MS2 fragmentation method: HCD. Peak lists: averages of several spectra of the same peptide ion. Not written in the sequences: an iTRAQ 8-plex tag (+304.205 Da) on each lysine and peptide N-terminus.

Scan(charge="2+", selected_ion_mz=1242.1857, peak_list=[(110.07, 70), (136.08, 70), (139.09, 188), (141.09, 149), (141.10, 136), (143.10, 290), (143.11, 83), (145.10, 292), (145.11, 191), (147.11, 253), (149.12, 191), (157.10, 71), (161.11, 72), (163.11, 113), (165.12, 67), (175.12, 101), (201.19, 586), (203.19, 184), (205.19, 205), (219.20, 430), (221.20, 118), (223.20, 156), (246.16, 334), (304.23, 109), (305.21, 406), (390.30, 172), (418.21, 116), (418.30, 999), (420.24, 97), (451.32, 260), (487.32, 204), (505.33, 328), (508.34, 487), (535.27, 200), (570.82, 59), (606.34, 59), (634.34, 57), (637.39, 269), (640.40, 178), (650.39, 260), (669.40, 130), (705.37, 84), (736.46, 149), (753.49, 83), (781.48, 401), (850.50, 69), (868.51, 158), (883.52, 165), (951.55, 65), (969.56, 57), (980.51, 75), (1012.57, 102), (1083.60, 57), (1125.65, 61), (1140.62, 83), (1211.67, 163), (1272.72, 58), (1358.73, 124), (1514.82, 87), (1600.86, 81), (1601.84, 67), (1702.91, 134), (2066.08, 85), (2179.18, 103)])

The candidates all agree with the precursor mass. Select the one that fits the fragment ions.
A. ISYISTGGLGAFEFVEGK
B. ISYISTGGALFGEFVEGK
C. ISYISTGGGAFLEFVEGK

C, namely ISYISTGGGAFLEFVEGK.

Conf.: confident, 99%
Identified fragments: 136.08 imm. Y, 305.21 tag ion, 390.30 a1, 418.30 b1, 451.32 y1, 487.32 b2-H2O, 505.33 b2, 508.34 y2, 637.39 y3, 640.40 a3, 650.39 b3-H2O, 736.46 y4, 753.49 a4, 781.48 b4, 850.50 b5-H2O, 868.51 b5, 883.52 y5, 951.55 b6-H2O, 969.56 b6, 1012.57 y6, 1083.60 b8, 1125.65 y7, 1140.62 b9, 1211.67 b10, 1272.72 y8, 1358.73 b11, 1514.82 y12, 1600.86 b13, 1601.84 b13 M+1, 1702.91 y14, 2066.08 y17